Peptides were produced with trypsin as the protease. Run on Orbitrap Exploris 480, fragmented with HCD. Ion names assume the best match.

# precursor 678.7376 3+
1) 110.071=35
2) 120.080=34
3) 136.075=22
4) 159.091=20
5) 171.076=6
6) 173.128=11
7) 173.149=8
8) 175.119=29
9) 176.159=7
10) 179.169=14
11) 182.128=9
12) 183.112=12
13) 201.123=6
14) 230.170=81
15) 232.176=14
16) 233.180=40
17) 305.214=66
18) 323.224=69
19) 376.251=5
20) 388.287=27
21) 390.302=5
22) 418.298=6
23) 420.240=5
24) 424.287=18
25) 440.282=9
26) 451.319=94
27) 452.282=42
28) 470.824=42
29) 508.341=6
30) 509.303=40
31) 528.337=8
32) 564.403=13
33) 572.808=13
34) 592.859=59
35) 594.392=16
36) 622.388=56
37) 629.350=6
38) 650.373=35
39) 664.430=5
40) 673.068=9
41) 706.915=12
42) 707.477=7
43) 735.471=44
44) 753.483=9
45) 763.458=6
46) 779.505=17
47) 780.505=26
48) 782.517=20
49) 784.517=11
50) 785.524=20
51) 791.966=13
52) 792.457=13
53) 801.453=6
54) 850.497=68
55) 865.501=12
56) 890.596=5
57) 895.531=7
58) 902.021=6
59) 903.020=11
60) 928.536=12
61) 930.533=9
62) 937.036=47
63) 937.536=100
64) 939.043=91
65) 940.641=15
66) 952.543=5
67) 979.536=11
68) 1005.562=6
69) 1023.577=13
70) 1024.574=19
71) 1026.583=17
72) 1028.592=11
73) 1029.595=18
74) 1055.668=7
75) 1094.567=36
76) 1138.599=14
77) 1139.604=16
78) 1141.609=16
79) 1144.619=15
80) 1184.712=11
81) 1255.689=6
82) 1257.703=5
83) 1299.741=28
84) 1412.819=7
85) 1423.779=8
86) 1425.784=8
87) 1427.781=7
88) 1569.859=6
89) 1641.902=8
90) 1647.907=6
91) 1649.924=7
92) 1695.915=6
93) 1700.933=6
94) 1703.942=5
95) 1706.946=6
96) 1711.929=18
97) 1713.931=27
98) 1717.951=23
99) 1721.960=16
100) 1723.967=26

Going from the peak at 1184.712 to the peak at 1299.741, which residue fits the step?
Gap: 115.029 | Match: aspartate (D) | Residue mass: 115.027

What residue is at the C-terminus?
It is lysine (K).

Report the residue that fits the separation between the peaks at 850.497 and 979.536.
Difference 129.039, in line with glutamate (E) (residue mass 129.043).

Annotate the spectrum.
[(451.319, "y1"), (940.641, "y3"), (470.824, "y3++"), (1055.668, "y4"), (528.337, "y4++"), (1184.712, "y5"), (592.859, "y5++"), (1299.741, "y6"), (650.373, "y6++"), (1412.819, "y7"), (706.915, "y7++"), (763.458, "y8++"), (791.966, "y9++"), (452.282, "b1"), (509.303, "b2"), (622.388, "b3"), (735.471, "b4"), (850.497, "b5"), (979.536, "b6"), (1094.567, "b7"), (424.287, "a1"), (594.392, "a3"), (707.477, "a4"), (673.068, "prec-NH3+++"), (120.080, "immonium F"), (305.214, "cleaved tag")]

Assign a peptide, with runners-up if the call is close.
(tmtpro)-FGLLDEDGK(tmtpro)K(tmtpro) - 0.99

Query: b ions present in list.
b1, b2, b3, b4, b5, b6 and b7.